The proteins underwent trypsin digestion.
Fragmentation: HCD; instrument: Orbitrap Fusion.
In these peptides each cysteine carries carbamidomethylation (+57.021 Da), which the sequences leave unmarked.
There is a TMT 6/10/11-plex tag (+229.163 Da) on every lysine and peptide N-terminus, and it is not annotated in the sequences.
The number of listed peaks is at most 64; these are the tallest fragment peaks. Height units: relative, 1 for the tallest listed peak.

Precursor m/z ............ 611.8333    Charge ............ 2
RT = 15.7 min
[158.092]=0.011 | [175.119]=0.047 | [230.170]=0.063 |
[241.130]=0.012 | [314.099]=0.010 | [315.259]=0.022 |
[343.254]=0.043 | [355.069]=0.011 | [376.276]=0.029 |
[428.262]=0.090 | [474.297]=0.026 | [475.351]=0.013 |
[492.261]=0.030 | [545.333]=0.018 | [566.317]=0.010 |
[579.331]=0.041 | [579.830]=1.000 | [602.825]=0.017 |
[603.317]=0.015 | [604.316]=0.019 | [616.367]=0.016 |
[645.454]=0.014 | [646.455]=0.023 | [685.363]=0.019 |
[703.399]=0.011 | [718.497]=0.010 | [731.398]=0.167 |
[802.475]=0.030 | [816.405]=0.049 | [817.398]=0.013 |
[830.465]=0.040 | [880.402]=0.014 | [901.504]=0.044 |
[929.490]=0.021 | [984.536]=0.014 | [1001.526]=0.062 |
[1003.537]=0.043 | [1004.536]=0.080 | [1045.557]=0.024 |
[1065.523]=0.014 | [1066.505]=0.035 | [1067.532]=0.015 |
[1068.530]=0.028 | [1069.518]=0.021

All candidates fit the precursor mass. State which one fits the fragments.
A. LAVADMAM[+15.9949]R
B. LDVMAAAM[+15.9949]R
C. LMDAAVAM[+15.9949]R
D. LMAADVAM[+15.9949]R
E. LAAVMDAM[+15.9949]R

Answer: D (LMAADVAM[+15.9949]R). The counts of b and y ions that match are 5 for A, 5 for B, 8 for C, 10 for D and 5 for E.

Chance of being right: 90%
Annotated peaks: 175.119: y(1); 492.261: y(4); 880.402: y(8); 343.254: b(1); 474.297: b(2); 545.333: b(3); 616.367: b(4); 731.398: b(5); 830.465: b(6); 901.504: b(7); 158.092: y(1)-NH3; 428.262: y(4)-CH4SO; 685.363: y(7)-CH4SO; 816.405: y(8)-CH4SO; 984.536: b(8)-CH4SO; 315.259: a(1); 703.399: a(5); 802.475: a(6); 579.830: precursor-CH4SO²⁺; 602.825: precursor-H2O²⁺; 603.317: precursor-NH3²⁺; 230.170: tag ion